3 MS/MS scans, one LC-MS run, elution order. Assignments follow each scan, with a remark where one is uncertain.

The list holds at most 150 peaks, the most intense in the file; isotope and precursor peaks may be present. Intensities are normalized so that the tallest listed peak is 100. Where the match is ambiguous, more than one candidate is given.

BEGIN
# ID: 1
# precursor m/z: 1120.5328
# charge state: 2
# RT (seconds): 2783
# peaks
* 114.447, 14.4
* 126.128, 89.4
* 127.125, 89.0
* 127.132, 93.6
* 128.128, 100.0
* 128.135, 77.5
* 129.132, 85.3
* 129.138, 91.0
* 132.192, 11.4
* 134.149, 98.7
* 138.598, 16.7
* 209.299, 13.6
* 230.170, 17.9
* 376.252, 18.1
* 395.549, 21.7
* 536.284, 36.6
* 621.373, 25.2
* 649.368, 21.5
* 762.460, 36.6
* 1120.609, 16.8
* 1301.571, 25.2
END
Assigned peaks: 128.128: tag reporter, 134.149: tag reporter, 127.132: tag reporter, 129.138: tag reporter, 126.128: tag reporter, 127.125: tag reporter, 129.132: tag reporter, 128.135: tag reporter, 536.284: b2, 762.460: b4, 621.373: a3, 649.368: b3, 376.252: b1
Interpretation: [TMTpro]-AC[Carbamidomethyl]LISM[Oxidation]GYNMGEAEFAR [weak, 60%] / [TMTpro]-AC[Carbamidomethyl]LISMGYNM[Oxidation]GEAEFAR [very weak, 30%]

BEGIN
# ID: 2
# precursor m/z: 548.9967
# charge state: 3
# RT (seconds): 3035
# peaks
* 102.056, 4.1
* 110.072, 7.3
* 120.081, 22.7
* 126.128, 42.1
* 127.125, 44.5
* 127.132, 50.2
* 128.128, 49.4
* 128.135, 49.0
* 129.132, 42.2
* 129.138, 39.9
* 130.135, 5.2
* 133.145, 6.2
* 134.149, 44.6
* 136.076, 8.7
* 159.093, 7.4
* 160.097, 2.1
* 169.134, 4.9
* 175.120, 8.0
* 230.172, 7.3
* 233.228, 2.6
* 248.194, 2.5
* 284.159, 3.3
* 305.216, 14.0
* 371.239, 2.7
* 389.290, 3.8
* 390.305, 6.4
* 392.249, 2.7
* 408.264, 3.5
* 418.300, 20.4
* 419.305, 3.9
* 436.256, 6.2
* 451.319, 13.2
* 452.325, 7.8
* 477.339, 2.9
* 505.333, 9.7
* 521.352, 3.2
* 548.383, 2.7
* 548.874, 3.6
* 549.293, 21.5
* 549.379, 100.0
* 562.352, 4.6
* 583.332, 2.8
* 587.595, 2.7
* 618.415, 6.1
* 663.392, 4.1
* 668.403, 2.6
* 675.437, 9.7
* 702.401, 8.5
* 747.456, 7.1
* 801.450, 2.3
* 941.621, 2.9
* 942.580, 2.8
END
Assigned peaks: 127.132: tag reporter, 128.128: tag reporter, 128.135: tag reporter, 134.149: tag reporter, 127.125: tag reporter, 129.132: tag reporter, 126.128: tag reporter, 129.138: tag reporter, 305.216: tag ion, 505.333: b2, 702.401: y6, 175.120: y1, 747.456: b4, 133.145: tag reporter, 618.415: b3, 130.135: tag reporter, 102.056: immonium E, 284.159: PVS internal, 477.339: a2, 371.239: y3, 392.249: b1, 801.450: y7
Interpretation: [TMTpro]-SLIEPVSMIVPR [very strong, 99%]

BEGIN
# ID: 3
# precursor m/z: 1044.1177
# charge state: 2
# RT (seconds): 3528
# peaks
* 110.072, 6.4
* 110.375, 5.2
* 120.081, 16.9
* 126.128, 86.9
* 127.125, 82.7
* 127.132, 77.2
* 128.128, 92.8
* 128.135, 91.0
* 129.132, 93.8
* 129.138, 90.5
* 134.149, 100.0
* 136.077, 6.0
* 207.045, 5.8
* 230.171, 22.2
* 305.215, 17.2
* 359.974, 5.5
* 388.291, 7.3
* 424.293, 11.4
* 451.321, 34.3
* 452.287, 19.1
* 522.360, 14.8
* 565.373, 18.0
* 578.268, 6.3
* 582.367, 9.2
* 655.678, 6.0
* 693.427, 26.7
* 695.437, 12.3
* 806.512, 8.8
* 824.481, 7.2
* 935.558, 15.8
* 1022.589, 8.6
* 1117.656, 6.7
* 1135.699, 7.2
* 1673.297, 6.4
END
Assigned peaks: 134.149: tag reporter, 129.132: tag reporter, 128.128: tag reporter, 128.135: tag reporter, 129.138: tag reporter, 126.128: tag reporter, 127.125: tag reporter, 127.132: tag reporter, 451.321: y1, 693.427: b3, 452.287: b1, 565.373: b2, 305.215: tag ion, 120.081: immonium F, 935.558: b5, 695.437: y3, 424.293: a1, 582.367: y2, 806.512: b4, 1022.589: b6, 824.481: y4, 1117.656: b7-H2O
Interpretation: [TMTpro]-FLQLESLQELMK[TMTpro] [strong, 90%]

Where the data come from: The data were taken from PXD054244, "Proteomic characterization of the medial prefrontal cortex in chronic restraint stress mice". Species sampled: Mus musculus. Conditions of this sample: material: medial prefrontal cortex. Proteolysis: trypsin. Acquisition instrument: Orbitrap Fusion Lumos.